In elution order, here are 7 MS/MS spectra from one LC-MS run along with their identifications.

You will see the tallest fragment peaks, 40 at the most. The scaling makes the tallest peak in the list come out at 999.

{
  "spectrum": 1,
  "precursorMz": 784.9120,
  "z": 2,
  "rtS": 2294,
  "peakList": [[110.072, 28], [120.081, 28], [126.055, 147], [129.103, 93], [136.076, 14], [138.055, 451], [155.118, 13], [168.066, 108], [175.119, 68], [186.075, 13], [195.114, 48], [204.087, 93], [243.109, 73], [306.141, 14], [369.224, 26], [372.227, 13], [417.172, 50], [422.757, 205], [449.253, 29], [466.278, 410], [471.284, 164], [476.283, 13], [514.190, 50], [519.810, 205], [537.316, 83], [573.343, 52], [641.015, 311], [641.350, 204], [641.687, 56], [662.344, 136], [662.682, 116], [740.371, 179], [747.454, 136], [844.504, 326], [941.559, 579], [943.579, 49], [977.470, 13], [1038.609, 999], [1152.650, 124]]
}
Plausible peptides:
1. SSGGQNPPPPIAPPPR (99%)
Calculated monoisotopic mass: 1567.8107 Da
Precursor error: -0.8 ppm
Matched intensity: 63%
Bond coverage: 9 of 15
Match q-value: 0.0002
Peak annotations:
y10	1038.609
y9	941.559
y4	466.278
y8	844.504
y10 2+	519.810
y8 2+	422.757
y9 2+	471.284
y7	747.454
y11	1152.650
y5	537.316
int. QN	243.109
y1	175.119
int. PPPPIA	573.343
b6-NH3	514.190
b5	417.172
int. PP	195.114
y4-NH3	449.253
y3	369.224

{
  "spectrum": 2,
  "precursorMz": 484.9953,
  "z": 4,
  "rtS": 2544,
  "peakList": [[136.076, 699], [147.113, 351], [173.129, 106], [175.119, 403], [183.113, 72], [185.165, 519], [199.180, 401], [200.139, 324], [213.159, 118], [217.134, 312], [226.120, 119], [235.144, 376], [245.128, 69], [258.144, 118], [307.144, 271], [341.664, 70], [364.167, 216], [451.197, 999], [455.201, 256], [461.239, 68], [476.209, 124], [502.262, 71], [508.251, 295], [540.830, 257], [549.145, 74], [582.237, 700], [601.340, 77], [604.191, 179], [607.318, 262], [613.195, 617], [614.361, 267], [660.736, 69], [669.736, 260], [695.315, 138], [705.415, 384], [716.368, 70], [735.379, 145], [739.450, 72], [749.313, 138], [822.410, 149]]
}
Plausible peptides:
1. IVNKDANKDPFLMSGC[Carbamidomethyl]K (90%)
Calculated monoisotopic mass: 1935.9547 Da
Precursor error: -1.3 ppm
Matched intensity: 34%
Bond coverage: 7 of 16
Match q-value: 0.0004
Peak annotations:
y4	451.197
y5	582.237
a2	185.165
y1	147.113
y2	307.144
y3	364.167
b13-NH3 2+	735.379
y6	695.315
b2	213.159

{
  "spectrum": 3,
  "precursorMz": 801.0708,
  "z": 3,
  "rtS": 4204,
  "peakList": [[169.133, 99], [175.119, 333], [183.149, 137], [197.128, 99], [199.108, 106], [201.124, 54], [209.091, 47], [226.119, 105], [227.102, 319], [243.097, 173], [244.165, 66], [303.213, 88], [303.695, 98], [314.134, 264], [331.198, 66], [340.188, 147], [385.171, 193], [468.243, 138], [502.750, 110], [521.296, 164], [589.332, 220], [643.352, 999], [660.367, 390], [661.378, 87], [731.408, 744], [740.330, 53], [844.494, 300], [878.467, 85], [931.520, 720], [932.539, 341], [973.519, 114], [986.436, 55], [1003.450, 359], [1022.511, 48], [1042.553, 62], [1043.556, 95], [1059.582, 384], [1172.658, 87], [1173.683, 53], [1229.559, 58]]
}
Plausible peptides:
1. NKEDKDMAAPELQSLAATALER (90%)
Calculated monoisotopic mass: 2400.1955 Da
Precursor error: -2.0 ppm
Matched intensity: 72%
Bond coverage: 9 of 21
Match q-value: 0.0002
Peak annotations:
y6-NH3	643.352
y7	731.408
y9	931.520
y6	660.367
y10	1059.582
b9	1003.450
y1	175.119
int. PE	227.102
y8	844.494
y5	589.332
y10-H2O 2+	521.296
int. PEL	340.188
int. PELQ	468.243
int. PE-CO	199.108
b2-NH3	226.119
y11	1172.658
y10-NH3	1042.553
b11	1229.559
b9-NH3	986.436
int. SL	201.124
int. PE-H2O	209.091

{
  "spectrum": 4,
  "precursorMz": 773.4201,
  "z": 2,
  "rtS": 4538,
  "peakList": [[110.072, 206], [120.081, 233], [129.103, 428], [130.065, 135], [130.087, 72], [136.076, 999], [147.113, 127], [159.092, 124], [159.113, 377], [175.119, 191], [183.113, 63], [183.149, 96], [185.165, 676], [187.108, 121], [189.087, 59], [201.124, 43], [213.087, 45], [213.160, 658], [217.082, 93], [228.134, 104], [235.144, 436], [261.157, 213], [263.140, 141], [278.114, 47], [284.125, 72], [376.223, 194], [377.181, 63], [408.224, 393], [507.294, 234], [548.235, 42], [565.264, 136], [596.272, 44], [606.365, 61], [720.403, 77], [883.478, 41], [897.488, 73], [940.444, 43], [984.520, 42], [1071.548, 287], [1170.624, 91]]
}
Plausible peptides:
1. IVYVSTYNVVFGGK (99%)
Calculated monoisotopic mass: 1544.8239 Da
Precursor error: +1.1 ppm
Matched intensity: 75%
Bond coverage: 11 of 13
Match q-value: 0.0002
Peak annotations:
Y immonium	136.076
a2	185.165
b2	213.160
int. VY-CO	235.144
y1-H2O	129.103
y4	408.224
y10	1071.548
y5	507.294
F immonium	120.081
y3	261.157
b3	376.223
int. VY	263.140
y1	147.113
y2-NH3	187.108
y11	1170.624
y7	720.403
y1-NH3	130.087
int. YNV	377.181
y6	606.365
int. ST	189.087
int. YN	278.114
y9	984.520
y8	883.478

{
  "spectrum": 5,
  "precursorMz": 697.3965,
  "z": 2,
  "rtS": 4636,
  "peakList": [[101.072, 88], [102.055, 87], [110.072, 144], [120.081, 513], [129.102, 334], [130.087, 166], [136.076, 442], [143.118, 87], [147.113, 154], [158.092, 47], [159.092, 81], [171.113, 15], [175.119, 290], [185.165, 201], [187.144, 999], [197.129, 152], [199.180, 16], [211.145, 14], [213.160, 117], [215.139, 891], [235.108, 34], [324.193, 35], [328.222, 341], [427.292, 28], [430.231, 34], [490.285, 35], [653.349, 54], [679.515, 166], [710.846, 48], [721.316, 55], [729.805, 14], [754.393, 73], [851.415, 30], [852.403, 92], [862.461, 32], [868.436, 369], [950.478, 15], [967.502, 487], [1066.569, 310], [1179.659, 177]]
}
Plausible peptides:
1. TLLVVNTYAIMR (99%)
Calculated monoisotopic mass: 1392.7799 Da
Precursor error: -1.0 ppm
Matched intensity: 70%
Bond coverage: 8 of 11
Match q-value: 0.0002
Peak annotations:
a2	187.144
b2	215.139
y8	967.502
Y immonium	136.076
y7	868.436
b3	328.222
y9	1066.569
y1	175.119
int. LV-CO	185.165
y10	1179.659
b2-H2O	197.129
int. LV	213.160
y6	754.393
y5	653.349
y1-NH3	158.092
y4	490.285
int. YA	235.108
y7-NH3	851.415
b4	427.292
y8-NH3	950.478

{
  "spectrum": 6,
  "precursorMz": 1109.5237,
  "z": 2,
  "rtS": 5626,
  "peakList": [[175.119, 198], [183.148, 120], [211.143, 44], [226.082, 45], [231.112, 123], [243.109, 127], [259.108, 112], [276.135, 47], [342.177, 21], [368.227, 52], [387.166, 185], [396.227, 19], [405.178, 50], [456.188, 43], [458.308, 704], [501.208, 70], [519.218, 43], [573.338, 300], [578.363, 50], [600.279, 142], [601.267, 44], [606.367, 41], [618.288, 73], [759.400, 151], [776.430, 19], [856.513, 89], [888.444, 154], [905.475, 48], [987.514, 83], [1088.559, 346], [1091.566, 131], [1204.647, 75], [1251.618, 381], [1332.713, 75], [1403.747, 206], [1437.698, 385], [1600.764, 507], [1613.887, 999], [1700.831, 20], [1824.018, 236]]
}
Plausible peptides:
1. EFQNVYWYTVEADDGIIR (99%)
Calculated monoisotopic mass: 2217.0378 Da
Precursor error: -2.3 ppm
Matched intensity: 63%
Bond coverage: 12 of 17
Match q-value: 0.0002
Peak annotations:
y4	458.308
y13	1600.764
y12	1437.698
y11	1251.618
y10	1088.559
y5	573.338
y1	175.119
b3-H2O	387.166
y8	888.444
y7	759.400
b5-H2O	600.279
int. QN	243.109
b2-H2O	259.108
y9	987.514
b5	618.288
b4-H2O	501.208
b3	405.178
int. FQ	276.135
b5-NH3	601.267
b4	519.218
int. QNV	342.177
Likely interfering peptide: GLGPAPIPIAQLSVENLSSSIR/2 at m/z 1110.12, with b5 396.227, y7 776.430, y8 905.475, y10 1091.566, y11 1204.647, y12 1332.713, y13 1403.747, y15 1613.887, y17 1824.018

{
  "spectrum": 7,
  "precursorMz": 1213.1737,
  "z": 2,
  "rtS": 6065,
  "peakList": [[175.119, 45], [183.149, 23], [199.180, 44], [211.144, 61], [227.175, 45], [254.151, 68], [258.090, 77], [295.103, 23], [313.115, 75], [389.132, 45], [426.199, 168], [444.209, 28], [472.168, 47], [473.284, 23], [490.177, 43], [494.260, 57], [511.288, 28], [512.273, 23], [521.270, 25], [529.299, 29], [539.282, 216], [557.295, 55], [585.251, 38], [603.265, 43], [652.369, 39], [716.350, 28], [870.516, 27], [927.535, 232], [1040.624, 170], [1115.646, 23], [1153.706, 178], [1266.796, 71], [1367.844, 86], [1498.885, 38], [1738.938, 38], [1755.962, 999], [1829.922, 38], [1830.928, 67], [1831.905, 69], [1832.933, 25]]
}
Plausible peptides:
1. LLGDGTIPC[Carbamidomethyl]MTIILGGNLIQGLR (99%)
Calculated monoisotopic mass: 2424.3233 Da
Precursor error: +3.9 ppm
Matched intensity: 77%
Bond coverage: 12 of 22
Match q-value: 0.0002
Peak annotations:
y16	1755.962
y9	927.535
b6-H2O	539.282
y11	1153.706
y10	1040.624
y13	1367.844
int. PC[Carbamidomethyl]	258.090
y12	1266.796
int. IP	211.144
b6	557.295
b2	227.175
y1	175.119
int. PC[Carbamidomethyl]M	389.132
a2	199.180
int. PC[Carbamidomethyl]MT	490.177
int. PC[Carbamidomethyl]MTI	603.265
b7-H2O	652.369
y14	1498.885
y16-NH3	1738.938
a6	529.299
int. PC[Carbamidomethyl]MTII	716.350
y8	870.516
int. IP-CO	183.149
y4	473.284

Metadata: Taxonomy: Arabidopsis thaliana. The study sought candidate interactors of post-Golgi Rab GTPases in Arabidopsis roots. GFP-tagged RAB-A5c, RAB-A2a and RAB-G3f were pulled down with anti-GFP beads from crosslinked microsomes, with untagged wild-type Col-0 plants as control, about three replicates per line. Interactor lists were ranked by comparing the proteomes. Sample conditions: strain: Col-0; material: roots; treatment: naphthyl acetic acid; dose: 5 µM; time: 3 days after treatment (17 days growth); medium: 0.3x Murashige and Skoog, 1% sucrose, liquid; extract: anti-GFP co-immunoprecipitation of crosslinked microsomes. Proteins were subjected to digestion with trypsin. Note that the instrument was Q Exactive.